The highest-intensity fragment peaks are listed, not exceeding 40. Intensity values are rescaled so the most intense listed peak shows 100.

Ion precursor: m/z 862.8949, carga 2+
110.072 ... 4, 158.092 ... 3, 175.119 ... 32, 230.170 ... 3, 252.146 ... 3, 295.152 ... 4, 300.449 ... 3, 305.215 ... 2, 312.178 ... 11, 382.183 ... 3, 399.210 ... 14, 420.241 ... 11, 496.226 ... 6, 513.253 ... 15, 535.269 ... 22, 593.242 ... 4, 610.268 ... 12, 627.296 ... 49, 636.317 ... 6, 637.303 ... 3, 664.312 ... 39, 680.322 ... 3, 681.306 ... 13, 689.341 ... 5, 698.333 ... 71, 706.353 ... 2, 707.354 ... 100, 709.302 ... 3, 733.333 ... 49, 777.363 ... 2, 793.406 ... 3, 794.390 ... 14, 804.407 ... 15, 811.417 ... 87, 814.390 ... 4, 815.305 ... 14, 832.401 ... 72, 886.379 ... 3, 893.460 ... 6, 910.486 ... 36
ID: (+304.21)-DDEC(+47.98)VLANNSHR
Conf.: fairly confident
PTMs: a TMTpro tag on the N-terminus and trioxidation on C4
Bonds covered: 11 of 11
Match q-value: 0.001
Species: Homo sapiens
Observed mass: 1723.775 Da
Peak assignments:
- y7, 811.417
- y6, 698.333
- y5, 627.296
- b3, 664.312
- y8, 910.486
- y1, 175.119
- b2, 535.269
- y4, 513.253
- b4, 815.305
- y7-NH3, 794.390
- y3, 399.210
- y6-NH3, 681.306
- y5-NH3, 610.268
- b1, 420.241
- y2, 312.178
- y4-NH3, 496.226
- y8-NH3, 893.460
- a3, 636.317
- y2-NH3, 295.152
- Imm-H, 110.072
- y7-H2O, 793.406
- y3-NH3, 382.183
- y6-H2O, 680.322
- y1-NH3, 158.092
- tag ion, 305.215

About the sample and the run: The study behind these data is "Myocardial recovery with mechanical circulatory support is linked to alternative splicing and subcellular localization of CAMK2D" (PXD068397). Sample source (organism): Homo sapiens. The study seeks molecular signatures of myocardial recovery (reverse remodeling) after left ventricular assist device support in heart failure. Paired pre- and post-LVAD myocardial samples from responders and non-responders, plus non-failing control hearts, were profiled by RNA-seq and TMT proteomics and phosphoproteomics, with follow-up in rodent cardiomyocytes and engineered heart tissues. Proteins were digested with trypsin. The instrument was Q Exactive HF-X. These are deconvoluted peaks, so an ion of higher charge, the precursor included, can appear at its 1+ m/z.